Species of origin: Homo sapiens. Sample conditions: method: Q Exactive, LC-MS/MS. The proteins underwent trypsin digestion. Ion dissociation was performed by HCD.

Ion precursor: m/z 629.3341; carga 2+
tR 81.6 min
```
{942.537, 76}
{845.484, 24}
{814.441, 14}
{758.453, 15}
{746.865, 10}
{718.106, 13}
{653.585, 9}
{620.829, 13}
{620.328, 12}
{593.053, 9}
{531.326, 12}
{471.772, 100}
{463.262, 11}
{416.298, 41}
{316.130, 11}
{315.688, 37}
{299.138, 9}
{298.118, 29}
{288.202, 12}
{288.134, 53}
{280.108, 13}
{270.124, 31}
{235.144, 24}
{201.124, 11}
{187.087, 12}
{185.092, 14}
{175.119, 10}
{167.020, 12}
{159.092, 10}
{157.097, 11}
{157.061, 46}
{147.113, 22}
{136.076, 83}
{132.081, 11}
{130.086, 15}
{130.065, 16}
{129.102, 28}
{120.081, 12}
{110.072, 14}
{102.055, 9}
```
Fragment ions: a1 (102.06), y1-H2O (129.10), y1-NH3 (130.09), y1 (147.11), internal PS-CO (157.10), W immonium (159.09), internal PS (185.09), a2 (288.13), b2-H2O (298.12), b2 (316.13), y3 (416.30), y8-NH3^2 (463.26), y8^2 (471.77), y4 (531.33), precursor-H2O^2 (620.33), precursor-H2O^2 13C (620.83), y6 (758.45), y7 (845.48), y8 (942.54)
Likeliest peptide: EWPSNLDLRK (prob. 99%)
Modified residues: none
Intensity explained: 55%
Source protein: Carbamoyl-phosphate synthase [ammonia], mitochondrial (CPS1, P31327)
Location: 832-841
Order not fixed by the main ion series: E1-W2, N5-L6, L8-R9